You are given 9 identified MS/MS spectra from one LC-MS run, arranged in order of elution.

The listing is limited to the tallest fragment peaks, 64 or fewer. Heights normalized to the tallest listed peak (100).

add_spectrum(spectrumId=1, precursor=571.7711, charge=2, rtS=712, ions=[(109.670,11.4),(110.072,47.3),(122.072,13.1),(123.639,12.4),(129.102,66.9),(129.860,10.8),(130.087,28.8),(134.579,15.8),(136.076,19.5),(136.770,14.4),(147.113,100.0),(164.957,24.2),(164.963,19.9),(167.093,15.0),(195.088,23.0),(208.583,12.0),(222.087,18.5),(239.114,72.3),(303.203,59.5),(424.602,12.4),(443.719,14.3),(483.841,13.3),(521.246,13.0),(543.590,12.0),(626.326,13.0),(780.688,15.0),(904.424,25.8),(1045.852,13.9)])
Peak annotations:
* 110.07 = Imm-H
* 129.10 = y1-H2O
* 130.09 = y1-NH3
* 147.11 = y1
* 239.11 = b2
* 303.20 = y3
* 521.25 = y9++
* 904.42 = y8
Peptide: THEDELDGVK, good, 90%
Explained intensity: 58%
From protein: Cell cycle progression protein 1 (Ccpg1, Q640L3)
Order taken from the database: E3-D7, G8-V9

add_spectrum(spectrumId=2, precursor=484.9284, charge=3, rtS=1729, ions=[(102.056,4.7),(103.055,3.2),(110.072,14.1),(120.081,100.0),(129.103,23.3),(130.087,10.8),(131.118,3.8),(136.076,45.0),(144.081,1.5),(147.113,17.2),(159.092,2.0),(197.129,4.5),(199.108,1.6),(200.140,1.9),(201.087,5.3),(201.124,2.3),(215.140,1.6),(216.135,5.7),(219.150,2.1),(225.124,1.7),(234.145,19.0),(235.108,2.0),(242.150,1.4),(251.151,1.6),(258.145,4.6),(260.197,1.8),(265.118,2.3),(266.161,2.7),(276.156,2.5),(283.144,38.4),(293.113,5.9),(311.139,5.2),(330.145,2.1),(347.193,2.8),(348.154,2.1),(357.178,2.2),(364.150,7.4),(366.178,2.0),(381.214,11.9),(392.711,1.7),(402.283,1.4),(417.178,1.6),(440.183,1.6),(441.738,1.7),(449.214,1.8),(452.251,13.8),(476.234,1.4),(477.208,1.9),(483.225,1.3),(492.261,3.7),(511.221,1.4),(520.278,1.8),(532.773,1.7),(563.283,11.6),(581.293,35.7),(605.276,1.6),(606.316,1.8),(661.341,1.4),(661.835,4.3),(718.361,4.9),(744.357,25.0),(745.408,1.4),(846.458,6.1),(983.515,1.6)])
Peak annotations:
* 102.06 = Imm-E
* 110.07 = Imm-H
* 129.10 = y1-H2O
* 130.09 = y1-NH3
* 147.11 = y1
* 225.12 = b2-NH3
* 242.15 = b2
* 258.15 = y2-H2O
* 276.16 = y2
* 347.19 = y3
* 357.18 = b3
* 452.25 = b4-H2O
* 476.23 = y4
* 492.26 = y8++
* 605.28 = y5
* 606.32 = y10++
* 661.34 = y11-H2O++
* 661.84 = y11-NH3++
* 718.36 = y6
* 846.46 = y7
* 983.52 = y8
Peptide: LQDLHKLEEAEK, firm, 99%
Explained intensity: 25%
From protein: Interferon induced protein with tetratricpeptide repeats 1B like 1 (Ifit1bl1, E9PXF7)
Order taken from the database: L1-Q2

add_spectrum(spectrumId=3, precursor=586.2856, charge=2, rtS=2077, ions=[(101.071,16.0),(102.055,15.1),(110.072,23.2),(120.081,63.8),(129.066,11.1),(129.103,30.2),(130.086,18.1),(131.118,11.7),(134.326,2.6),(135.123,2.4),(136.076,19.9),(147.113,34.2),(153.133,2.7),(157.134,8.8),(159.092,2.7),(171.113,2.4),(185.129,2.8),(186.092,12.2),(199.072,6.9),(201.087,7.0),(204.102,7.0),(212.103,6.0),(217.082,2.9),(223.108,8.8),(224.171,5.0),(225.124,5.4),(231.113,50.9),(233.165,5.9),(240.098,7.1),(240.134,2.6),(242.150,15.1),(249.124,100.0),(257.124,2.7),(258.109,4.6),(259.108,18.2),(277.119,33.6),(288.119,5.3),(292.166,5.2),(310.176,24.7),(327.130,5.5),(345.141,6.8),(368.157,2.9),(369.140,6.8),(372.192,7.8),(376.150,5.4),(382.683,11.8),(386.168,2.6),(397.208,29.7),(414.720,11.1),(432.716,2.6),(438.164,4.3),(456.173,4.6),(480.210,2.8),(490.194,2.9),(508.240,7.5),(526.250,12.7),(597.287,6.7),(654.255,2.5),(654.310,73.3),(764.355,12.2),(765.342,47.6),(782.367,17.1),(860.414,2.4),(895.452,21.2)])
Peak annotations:
* 101.07 = Imm-Q
* 102.06 = a1
* 120.08 = Imm-F
* 129.07 = internal-GA
* 129.10 = y1-H2O
* 130.09 = y1-NH3
* 136.08 = Imm-Y
* 147.11 = y1
* 199.07 = internal-ES-H2O
* 201.09 = internal-AE
* 217.08 = internal-ES
* 240.10 = internal-GAE-H2O
* 242.15 = internal-LQ
* 249.12 = a2
* 257.12 = internal-QGA
* 258.11 = internal-GAE
* 259.11 = b2-H2O
* 277.12 = b2
* 288.12 = internal-AES
* 292.17 = y2-H2O
* 310.18 = y2
* 345.14 = internal-GAES
* 372.19 = b3-H2O
* 382.68 = y7-H2O++
* 386.17 = internal-QGAE
* 397.21 = y3
* 508.24 = y4-H2O
* 526.25 = y4
* 597.29 = y5
* 654.31 = y6
* 764.36 = y7-H2O
* 765.34 = y7-NH3
* 782.37 = y7
* 895.45 = y8
Peptide: EFLQGAESYK, firm, 99%
Explained intensity: 76%
From protein: GRIP and coiled-coil domain-containing protein 2 (Gcc2, Q8CHG3)
Order taken from the database: E1-F2

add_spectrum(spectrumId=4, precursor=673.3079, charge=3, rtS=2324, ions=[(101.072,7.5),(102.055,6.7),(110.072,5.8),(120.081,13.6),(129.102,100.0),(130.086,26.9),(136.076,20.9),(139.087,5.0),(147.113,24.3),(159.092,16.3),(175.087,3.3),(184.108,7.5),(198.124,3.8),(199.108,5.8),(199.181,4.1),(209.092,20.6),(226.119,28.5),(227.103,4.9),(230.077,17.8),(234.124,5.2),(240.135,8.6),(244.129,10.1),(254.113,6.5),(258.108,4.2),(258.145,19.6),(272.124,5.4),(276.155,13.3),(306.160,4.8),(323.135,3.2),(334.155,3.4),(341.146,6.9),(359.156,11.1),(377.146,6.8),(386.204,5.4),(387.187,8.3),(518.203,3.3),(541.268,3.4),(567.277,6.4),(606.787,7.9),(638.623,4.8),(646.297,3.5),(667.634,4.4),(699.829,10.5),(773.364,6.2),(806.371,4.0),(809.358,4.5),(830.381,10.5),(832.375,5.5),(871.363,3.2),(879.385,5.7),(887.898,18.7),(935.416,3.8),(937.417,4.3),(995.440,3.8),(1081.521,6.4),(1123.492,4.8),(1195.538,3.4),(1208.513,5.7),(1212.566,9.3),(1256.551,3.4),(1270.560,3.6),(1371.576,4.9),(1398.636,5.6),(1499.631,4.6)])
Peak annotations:
* 101.07 = Imm-Q
* 102.06 = Imm-E
* 120.08 = Imm-F
* 129.10 = y1-H2O
* 130.09 = y1-NH3
* 136.08 = Imm-Y
* 147.11 = y1
* 159.09 = Imm-W
* 226.12 = b2-H2O
* 227.10 = b2-NH3
* 230.08 = internal-DN
* 244.13 = b2
* 258.11 = internal-QE
* 258.15 = y2-H2O
* 276.16 = y2
* 306.16 = internal-FW-CO
* 334.16 = internal-FW
* 341.15 = b3-H2O
* 359.16 = b3
* 377.15 = internal-DNF
* 386.20 = y3-H2O
* 387.19 = y3-NH3
* 541.27 = y8++
* 567.28 = y4
* 606.79 = y9++
* 667.63 = parent-NH3+++
* 699.83 = y10++
* 773.36 = y11++
* 806.37 = y6-H2O
* 830.38 = y12++
* 879.39 = y13-NH3++
* 887.90 = y13++
* 1081.52 = y8
* 1195.54 = y9-NH3
* 1212.57 = y9
* 1398.64 = y10
Peptide: DKDNFWMTRQEYQEK, firm, 99%
Explained intensity: 76%
From protein: Actin-related protein 2 (Actr2, P61161)
Order taken from the database: D1-K2, T8-E11, Y12-Q13

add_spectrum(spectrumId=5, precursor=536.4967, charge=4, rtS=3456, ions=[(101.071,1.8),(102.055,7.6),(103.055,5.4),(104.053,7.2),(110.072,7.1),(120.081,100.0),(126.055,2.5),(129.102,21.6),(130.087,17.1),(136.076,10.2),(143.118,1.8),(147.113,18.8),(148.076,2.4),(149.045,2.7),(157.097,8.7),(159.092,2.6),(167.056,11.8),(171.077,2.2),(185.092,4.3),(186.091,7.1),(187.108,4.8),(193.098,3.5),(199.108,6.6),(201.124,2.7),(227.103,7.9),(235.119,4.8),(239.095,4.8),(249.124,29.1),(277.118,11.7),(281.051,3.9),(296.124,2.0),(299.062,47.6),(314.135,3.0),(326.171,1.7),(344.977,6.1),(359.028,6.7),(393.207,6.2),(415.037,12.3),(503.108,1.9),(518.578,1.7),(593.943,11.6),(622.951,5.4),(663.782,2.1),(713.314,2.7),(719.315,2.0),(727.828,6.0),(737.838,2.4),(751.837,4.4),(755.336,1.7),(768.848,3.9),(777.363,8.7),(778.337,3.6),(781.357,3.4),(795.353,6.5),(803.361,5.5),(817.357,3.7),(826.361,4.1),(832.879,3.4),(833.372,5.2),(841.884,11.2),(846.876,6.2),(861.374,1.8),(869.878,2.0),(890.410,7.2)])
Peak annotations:
* 102.06 = Imm-E
* 104.05 = Imm-M
* 120.08 = Imm-F
* 129.10 = y1-H2O
* 130.09 = y1-NH3
* 147.11 = y1
* 157.10 = internal-SP-CO
* 185.09 = internal-SP
* 199.11 = internal-PE-CO
* 227.10 = internal-PE
* 249.12 = a2
* 277.12 = b2
* 296.12 = internal-ESP-H2O
* 314.14 = internal-ESP
* 326.17 = internal-PEV
* 518.58 = y13+++
* 593.94 = y15+++
* 622.95 = y16+++
* 719.32 = y12-NH3++
* 727.83 = y12++
* 768.85 = y13-NH3++
* 777.36 = y13++
* 832.88 = y14-H2O++
* 833.37 = y14-NH3++
* 841.88 = y14++
* 890.41 = y15++
Peptide: FESPEVAERAC[Carbamidomethyl]RMMNGMK, good, 90%
Explained intensity: 60%
From protein: Heterogeneous nuclear ribonucleoprotein M (Hnrnpm, Q9D0E1)
Order taken from the database: F1-E2, A7-M17

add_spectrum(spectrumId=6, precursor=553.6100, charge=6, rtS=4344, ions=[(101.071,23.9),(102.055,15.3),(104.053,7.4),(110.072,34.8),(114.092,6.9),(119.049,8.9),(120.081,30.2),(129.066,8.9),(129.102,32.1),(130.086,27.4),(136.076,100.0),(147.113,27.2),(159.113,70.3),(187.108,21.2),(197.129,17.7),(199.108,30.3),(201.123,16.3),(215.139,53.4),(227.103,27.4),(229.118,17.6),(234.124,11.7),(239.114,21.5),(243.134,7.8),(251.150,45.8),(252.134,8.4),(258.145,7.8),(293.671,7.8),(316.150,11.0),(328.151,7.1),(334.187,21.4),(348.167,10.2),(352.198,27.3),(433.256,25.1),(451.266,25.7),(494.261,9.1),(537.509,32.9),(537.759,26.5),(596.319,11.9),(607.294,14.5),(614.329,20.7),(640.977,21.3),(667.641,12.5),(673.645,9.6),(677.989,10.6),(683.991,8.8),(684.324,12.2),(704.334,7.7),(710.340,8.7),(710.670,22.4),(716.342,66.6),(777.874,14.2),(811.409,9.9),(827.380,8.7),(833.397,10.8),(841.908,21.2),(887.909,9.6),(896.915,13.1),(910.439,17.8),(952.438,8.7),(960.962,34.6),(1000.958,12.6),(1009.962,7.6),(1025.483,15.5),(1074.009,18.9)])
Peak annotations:
* 101.07 = Imm-Q
* 102.06 = Imm-E
* 104.05 = Imm-M
* 110.07 = Imm-H
* 120.08 = Imm-F
* 129.10 = y1-H2O
* 130.09 = y1-NH3
* 136.08 = Imm-Y
* 147.11 = y1
* 159.11 = internal-SV-CO
* 187.11 = internal-SV
* 199.11 = internal-PE-CO
* 201.12 = internal-TV
* 215.14 = internal-EL-CO
* 227.10 = internal-PE
* 229.12 = internal-VE
* 239.11 = internal-HT
* 243.13 = internal-EL
* 251.15 = b2
* 258.15 = y2-H2O
* 316.15 = internal-SVE
* 328.15 = internal-PET
* 334.19 = b3-H2O
* 352.20 = b3
* 433.26 = b4-H2O
* 451.27 = b4
* 494.26 = y4
* 596.32 = b5-H2O
* 607.29 = y14+++
* 614.33 = b5
* 640.98 = y15+++
* 683.99 = y16+++
* 684.32 = y16+++ 13C
* 716.34 = y17+++
* 777.87 = y12++
* 811.41 = b7-H2O
* 833.40 = y13-NH3++
* 841.91 = y13++
* 910.44 = y14++
* 960.96 = y15++
* 1025.48 = y16++
* 1074.01 = y17++
Peptide: LHTVYQSVELPETHQMLRQTC[Carbamidomethyl]RDFAEK, good, 90%
Explained intensity: 79%
From protein: Short-chain specific acyl-CoA dehydrogenase, mitochondrial (Acads, Q07417)
Order taken from the database: L1-H2, Q6-L10, M16-D23, F24-E26

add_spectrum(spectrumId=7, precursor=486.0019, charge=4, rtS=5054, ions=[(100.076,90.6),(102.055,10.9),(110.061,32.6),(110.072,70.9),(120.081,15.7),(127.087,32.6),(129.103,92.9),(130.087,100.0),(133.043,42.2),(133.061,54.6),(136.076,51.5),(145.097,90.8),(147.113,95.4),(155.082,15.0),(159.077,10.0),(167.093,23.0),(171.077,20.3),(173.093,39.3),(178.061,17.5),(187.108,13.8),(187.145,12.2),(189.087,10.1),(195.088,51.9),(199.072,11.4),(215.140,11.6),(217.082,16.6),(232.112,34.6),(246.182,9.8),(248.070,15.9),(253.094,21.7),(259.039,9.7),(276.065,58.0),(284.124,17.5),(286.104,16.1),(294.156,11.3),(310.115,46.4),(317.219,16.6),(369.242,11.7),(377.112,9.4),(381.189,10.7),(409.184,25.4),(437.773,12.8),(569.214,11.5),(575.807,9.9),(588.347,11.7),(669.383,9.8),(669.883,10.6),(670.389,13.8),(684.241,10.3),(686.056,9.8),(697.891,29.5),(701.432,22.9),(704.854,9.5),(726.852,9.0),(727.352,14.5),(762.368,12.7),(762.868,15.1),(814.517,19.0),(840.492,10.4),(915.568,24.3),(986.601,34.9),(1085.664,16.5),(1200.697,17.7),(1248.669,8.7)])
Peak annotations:
* 110.07 = Imm-H
* 129.10 = y1-H2O
* 130.09 = y1-NH3
* 133.04 = Imm-C(cam)
* 145.10 = a2
* 147.11 = y1
* 155.08 = b2-H2O
* 173.09 = b2
* 246.18 = y2
* 294.16 = internal-VGH
* 310.12 = internal-GHD
* 317.22 = y3
* 377.11 = internal-TDC[Carbamidomethyl]
* 409.18 = internal-VGHD
* 588.35 = y5
* 669.38 = y12++
* 669.88 = y12++ 13C
* 670.39 = y12++ 13C2
* 697.89 = y13++
* 701.43 = y6
* 814.52 = y7
* 915.57 = y8
* 986.60 = y9
* 1085.66 = y10
* 1200.70 = y11
Peptide: ATDC[Carbamidomethyl]VGHDVATLLRDAVK, firm, 99%
Explained intensity: 52%
From protein: Hexokinase-1 (Hk1, P17710)
Order taken from the database: A1-T2, D3-V5, R14-D15

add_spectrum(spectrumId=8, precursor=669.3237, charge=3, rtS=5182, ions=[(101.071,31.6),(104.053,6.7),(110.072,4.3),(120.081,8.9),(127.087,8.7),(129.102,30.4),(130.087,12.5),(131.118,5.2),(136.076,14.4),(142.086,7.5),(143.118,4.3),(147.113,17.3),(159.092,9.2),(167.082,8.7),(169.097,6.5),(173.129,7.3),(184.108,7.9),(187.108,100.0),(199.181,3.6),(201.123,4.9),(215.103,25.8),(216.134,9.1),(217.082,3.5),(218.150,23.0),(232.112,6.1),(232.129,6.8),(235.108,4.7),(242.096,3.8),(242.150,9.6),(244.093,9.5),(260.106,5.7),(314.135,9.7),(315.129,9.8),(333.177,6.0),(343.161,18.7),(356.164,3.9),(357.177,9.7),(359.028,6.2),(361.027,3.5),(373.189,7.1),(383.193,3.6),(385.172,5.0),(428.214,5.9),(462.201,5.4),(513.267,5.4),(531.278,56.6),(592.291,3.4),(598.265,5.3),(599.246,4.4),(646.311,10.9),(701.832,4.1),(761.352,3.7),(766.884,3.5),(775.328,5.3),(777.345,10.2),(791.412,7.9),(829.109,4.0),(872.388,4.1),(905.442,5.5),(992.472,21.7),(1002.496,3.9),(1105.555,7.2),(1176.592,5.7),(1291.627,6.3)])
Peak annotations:
* 101.07 = Imm-Q
* 104.05 = Imm-M
* 129.10 = y1-H2O
* 130.09 = y1-NH3
* 147.11 = y1
* 187.11 = a2
* 201.12 = y2-NH3
* 215.10 = b2
* 216.13 = internal-SK
* 217.08 = internal-TD
* 218.15 = y2
* 232.11 = internal-QM-CO
* 242.15 = internal-LQ
* 244.09 = internal-QD
* 260.11 = internal-QM
* 314.14 = internal-DPT
* 315.13 = internal-QDA
* 333.18 = y3
* 343.16 = b3
* 357.18 = internal-LQD
* 373.19 = internal-QML
* 385.17 = internal-PTDA
* 428.21 = internal-LQDA
* 462.20 = internal-SKMD
* 513.27 = y5-H2O
* 531.28 = y5
* 646.31 = y6
* 701.83 = y13-NH3++
* 766.88 = y14++
* 777.35 = y7
* 905.44 = y8
* 992.47 = y9
* 1105.56 = y10
* 1176.59 = y11
* 1291.63 = y12
Peptide: DVQMLQDAISKMDPTDAK, firm, 99%
Explained intensity: 75%
From protein: Hsp90 co-chaperone Cdc37 (Cdc37, Q61081)
Order taken from the database: D1-V2, L5-Q6, P14-T15

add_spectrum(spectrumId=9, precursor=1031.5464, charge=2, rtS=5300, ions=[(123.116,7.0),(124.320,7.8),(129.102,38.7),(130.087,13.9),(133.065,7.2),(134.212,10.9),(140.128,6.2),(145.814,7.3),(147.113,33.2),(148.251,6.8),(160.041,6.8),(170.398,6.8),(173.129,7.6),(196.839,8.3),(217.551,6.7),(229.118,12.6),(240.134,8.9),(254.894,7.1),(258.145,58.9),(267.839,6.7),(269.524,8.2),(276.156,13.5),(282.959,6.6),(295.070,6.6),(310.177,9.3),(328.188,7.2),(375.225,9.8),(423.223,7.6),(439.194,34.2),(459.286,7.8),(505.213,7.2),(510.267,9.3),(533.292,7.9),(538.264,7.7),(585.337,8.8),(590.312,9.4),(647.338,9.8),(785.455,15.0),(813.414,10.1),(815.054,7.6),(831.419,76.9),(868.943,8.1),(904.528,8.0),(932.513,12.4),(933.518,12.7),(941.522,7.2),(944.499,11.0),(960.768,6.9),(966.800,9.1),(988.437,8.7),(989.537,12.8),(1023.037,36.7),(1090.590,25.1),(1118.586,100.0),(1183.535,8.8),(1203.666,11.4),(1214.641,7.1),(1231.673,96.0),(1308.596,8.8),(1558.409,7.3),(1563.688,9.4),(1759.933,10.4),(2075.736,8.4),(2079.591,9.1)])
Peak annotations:
* 129.10 = y1-H2O
* 130.09 = y1-NH3
* 147.11 = y1
* 229.12 = b2
* 258.15 = y2-H2O
* 276.16 = y2
* 310.18 = b3-H2O
* 328.19 = b3
* 375.23 = y3
* 533.29 = y5
* 585.34 = b5
* 590.31 = y6
* 647.34 = y7
* 785.46 = b7
* 813.41 = y9-H2O
* 831.42 = y9
* 904.53 = a8
* 932.51 = b8
* 933.52 = b8 13C
* 944.50 = y10
* 989.54 = b9
* 1023.04 = parent-NH3++
* 1090.59 = a10
* 1118.59 = b10
* 1214.64 = b11-NH3
* 1231.67 = b11
Peptide: [Acetyl]-VSVTRTVFGELPSGGGTVEK, firm, 99%
Explained intensity: 67%
From protein: Galactose mutarotase (Galm, Q8K157)
Order taken from the database: V1-S2, T4-R5, T6-V7, P12-S13, G16-T17

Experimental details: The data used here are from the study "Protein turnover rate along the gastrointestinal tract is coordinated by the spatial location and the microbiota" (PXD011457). Sample source (organism): Mus musculus. Sample details: fraction: SAX fraction pH 3. The protein sample was treated with trypsin for digestion. MS/MS fragmentation: HCD.